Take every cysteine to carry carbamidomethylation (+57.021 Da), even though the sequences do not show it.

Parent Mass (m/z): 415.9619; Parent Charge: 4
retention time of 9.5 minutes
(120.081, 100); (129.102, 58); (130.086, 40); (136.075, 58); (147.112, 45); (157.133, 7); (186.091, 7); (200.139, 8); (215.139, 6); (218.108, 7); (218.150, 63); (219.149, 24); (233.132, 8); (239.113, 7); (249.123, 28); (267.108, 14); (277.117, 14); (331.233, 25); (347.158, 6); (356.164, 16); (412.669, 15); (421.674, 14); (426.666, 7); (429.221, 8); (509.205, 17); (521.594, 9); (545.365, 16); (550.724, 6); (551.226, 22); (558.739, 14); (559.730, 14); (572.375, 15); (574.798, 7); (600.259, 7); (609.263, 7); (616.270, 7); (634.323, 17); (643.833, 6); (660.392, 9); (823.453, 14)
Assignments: 147.112: y1 +K, 218.150: y2 +A, 331.233: y3 +I, 545.365: y5 +TL, 660.392: y6 +D, 823.453: y7 +Y, 574.798: y10^2+ +TSH, 429.221: y11^3+ +H, 558.739: b9^2+, 609.263: b10^2+ +T, 129.102: y1-18, 130.086: y1-17, 200.139: y2-18, 634.323: y11-18^2+, 600.259: b10-18^2+, 219.149: a2, 215.139: int(TL), 239.113: int(HT), 249.123: int(FE-28), 267.108: int(EH), 277.117: int(FE), 120.081: imm(F), 136.075: imm(Y)
Best match: VFEHTSHYDTLIAK (prob. 99%)
Precursor mass error: -4.3 ppm
Cleavages seen: 9 of 13
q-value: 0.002
From protein: Bifunctional purine biosynthesis protein PurH (purH, A3DEU9)
Location: 175-188
Protein's organism: Acetivibrio thermocellus
Measured neutral mass: 1659.818 Da
Order taken from the database: V1-E3, T5-H7

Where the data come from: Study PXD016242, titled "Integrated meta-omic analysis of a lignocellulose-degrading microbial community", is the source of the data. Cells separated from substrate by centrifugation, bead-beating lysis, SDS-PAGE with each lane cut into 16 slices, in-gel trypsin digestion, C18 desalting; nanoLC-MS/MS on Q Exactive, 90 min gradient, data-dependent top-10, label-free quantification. Sample conditions: organism: SEM1b microbial consortium (Ruminiclostridium thermocellum, Coprothermobacter proteolyticus, Methanothermobacter thermautotrophicus and others); material: cells from culture; medium: spruce cellulose medium; time: 18 h. Digest: trypsin. Tandem mass spectra were obtained on Q Exactive by means of HCD fragmentation.